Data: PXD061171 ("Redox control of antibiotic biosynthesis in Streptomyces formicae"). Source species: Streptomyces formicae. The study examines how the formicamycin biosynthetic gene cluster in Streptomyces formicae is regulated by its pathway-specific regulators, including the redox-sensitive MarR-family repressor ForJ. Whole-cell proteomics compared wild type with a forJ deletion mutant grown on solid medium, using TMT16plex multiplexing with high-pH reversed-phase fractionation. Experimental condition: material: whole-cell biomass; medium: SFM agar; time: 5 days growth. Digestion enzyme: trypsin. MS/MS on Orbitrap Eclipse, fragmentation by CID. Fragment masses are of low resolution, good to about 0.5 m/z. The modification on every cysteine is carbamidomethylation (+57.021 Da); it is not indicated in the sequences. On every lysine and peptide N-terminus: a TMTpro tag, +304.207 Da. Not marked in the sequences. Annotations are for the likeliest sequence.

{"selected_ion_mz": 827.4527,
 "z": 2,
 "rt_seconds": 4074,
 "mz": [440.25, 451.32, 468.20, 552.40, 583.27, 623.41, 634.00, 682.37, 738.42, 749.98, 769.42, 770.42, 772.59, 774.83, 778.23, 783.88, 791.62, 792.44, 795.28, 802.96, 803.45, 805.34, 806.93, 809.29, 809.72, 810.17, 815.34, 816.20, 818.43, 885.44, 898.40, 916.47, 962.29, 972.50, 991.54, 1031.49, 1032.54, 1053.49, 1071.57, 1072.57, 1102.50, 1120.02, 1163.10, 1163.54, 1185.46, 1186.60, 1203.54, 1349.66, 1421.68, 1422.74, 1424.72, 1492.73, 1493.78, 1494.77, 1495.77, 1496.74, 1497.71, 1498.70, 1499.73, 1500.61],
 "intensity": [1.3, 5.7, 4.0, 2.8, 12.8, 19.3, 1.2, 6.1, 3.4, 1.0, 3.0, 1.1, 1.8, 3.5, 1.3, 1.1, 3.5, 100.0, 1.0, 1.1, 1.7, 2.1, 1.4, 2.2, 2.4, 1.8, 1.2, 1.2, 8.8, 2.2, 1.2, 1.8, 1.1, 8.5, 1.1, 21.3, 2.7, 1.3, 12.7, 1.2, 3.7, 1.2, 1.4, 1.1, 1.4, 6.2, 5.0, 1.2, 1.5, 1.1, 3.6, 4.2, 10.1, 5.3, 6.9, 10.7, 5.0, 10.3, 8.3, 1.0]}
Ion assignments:
451.32 y_1
468.20 b_1
552.40 y_2
583.27 b_2
623.41 y_3
682.37 b_3
738.42 y_4
769.42 b_4
770.42 b_4 iso1
818.43 precursor-H2O(2+)
885.44 y_5
916.47 b_5
972.50 y_6
1031.49 b_6
1032.54 b_6 iso1
1071.57 y_7
1072.57 y_7 iso1
1102.50 b_7
1186.60 y_8
1203.54 b_8
Candidate: YDVSFDATK (0.99)
Modified residues: only the fixed ones
Molecular formula: C63[13C]14H118N12[15N]4O23
Calculated monoisotopic mass: 1652.8907 Da
Precursor error: +0.1 ppm
Explained intensity: 39%
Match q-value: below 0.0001
Neutral mass: 1652.891 Da